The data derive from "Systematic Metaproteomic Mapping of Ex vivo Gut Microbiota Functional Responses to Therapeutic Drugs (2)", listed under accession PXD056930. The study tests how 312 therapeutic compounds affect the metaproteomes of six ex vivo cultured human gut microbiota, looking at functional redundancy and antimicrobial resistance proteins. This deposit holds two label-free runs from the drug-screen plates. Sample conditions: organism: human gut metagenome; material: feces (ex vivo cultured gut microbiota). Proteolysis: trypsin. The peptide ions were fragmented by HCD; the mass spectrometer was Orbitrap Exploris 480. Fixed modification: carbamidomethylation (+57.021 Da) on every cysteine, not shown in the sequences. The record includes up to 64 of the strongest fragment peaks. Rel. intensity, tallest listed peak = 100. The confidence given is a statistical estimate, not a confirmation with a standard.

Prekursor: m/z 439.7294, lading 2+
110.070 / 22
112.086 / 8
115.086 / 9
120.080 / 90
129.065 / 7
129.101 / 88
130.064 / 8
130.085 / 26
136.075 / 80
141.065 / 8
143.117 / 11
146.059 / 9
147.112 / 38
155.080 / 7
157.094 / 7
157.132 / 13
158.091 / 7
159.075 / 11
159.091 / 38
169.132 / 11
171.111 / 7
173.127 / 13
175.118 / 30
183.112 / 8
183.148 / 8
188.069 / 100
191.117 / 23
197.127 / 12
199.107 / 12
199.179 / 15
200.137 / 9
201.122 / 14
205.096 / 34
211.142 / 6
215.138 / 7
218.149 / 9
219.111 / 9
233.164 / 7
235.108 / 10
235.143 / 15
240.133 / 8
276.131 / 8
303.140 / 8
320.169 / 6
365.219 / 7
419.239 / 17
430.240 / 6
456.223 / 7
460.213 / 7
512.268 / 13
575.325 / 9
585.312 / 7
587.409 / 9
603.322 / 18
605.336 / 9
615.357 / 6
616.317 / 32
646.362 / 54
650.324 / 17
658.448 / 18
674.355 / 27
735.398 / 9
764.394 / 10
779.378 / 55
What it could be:
- VYRPSAW (confidence 95%)
Molecular formula: C42H59N11O10
Theoretical neutral mass: 877.4446 Da
Error: -0.4 ppm
Explained intensity: 34%
Neutral mass: 877.444 Da
Peptide ends: one end was not made by the enzyme
Residues the ladder does not order: P4-S5
Fragment ions: imm R-NH3 = 112.09; imm Y = 136.08; imm W = 159.09; y1 = 205.10; a2 = 235.14; y2 = 276.13; b3 = 419.24; y4 = 460.21; a5 = 575.33; b5-H2O = 585.31; b5 = 603.32; y5 = 616.32; a6 = 646.36; b6 = 674.36; y6 = 779.38